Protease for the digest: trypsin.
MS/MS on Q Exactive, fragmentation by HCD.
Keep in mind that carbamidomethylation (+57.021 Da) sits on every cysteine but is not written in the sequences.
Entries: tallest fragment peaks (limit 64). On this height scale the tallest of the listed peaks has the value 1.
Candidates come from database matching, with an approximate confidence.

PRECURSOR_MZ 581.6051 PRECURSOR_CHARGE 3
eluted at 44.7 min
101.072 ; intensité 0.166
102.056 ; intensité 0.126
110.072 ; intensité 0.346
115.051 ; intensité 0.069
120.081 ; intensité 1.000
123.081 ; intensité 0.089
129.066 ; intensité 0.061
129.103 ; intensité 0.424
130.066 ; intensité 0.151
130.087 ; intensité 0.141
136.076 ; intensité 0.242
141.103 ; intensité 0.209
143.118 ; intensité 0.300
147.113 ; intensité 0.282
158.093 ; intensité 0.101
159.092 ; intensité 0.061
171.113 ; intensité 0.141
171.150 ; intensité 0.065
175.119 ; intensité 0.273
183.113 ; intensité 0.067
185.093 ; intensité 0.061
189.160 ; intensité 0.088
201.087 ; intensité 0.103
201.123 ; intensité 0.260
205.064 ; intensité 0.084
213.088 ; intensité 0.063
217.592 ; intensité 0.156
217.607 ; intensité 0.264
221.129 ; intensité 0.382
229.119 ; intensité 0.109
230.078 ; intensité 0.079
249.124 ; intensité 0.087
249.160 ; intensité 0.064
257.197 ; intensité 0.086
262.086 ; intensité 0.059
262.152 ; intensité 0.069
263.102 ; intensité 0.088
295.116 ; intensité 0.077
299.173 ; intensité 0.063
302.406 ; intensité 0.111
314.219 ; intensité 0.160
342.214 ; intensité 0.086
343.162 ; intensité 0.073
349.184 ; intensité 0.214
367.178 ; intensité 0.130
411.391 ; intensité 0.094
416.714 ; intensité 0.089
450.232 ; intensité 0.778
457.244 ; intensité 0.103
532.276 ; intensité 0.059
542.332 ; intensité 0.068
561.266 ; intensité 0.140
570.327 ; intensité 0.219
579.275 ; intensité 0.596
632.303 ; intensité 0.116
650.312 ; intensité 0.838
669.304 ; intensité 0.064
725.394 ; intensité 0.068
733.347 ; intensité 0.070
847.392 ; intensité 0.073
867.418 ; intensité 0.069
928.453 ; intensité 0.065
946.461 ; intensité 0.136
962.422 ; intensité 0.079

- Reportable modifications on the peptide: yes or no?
  Yes. Modification list: a diglycine remnant of ubiquitin on K1 and oxidation on M9.

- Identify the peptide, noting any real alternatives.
  K[+114.0429]VDIFDGGM[+15.9949]AETSSR 99%

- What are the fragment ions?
  175.12 → y1
262.15 → y2
349.18 → y3
450.23 → y4
579.28 → y5
650.31 → y6
342.21 → b2
457.24 → b3
570.33 → b4
416.71 → b6^2
946.46 → b8
158.09 → y1-NH3
561.27 → y5-H2O
632.30 → y6-H2O
733.35 → y7-CH4SO
847.39 → y9-CH4SO
962.42 → y10-CH4SO
928.45 → b8-H2O
314.22 → a2
542.33 → a4
115.05 → int(GG)
201.09 → int(AE)
201.12 → int(DI-CO)
205.06 → int(GM[+15.9949])
229.12 → int(DI)
230.08 → int(DGG)
262.09 → int(GGM[+15.9949])
263.10 → int(FD)
102.06 → Imm-E
120.08 → Imm-F

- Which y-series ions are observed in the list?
  y1, y2, y3, y4, y5 and y6.

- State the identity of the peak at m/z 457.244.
  m/z 457.244: b3, the first 3 residues (KVD), charge 1+.

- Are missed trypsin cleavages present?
  No.